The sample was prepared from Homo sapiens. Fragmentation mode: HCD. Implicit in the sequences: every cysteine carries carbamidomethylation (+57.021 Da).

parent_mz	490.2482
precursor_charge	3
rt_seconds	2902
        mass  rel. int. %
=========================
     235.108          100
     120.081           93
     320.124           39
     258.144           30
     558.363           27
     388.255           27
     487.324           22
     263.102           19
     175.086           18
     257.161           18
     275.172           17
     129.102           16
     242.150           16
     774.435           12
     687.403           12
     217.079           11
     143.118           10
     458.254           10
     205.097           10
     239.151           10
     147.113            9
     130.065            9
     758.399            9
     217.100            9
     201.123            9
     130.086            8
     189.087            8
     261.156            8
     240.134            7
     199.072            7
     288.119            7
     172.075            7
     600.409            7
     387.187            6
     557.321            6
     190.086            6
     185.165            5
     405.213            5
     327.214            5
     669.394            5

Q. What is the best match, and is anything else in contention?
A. DFFGDISEAVIQK
Confidence in the match: 99%
Other contenders: none found

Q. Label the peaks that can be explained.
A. {"120.081": "imm. F", "129.102": "y1-H2O", "130.086": "y1-NH3", "147.113": "y1", "201.123": "internal IS", "205.097": "internal FG", "235.108": "a2", "242.150": "internal IQ", "257.161": "y2-H2O", "258.144": "y2-NH3", "263.102": "b2", "275.172": "y2", "288.119": "internal SEA", "320.124": "internal FGD", "387.187": "internal SEAV", "388.255": "y3", "487.324": "y4", "558.363": "y5", "669.394": "y6-H2O", "687.403": "y6", "774.435": "y7"}

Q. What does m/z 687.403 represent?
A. The signal at m/z 687.403 corresponds to y6, namely the last 6 residues (EAVIQK), charge 1+.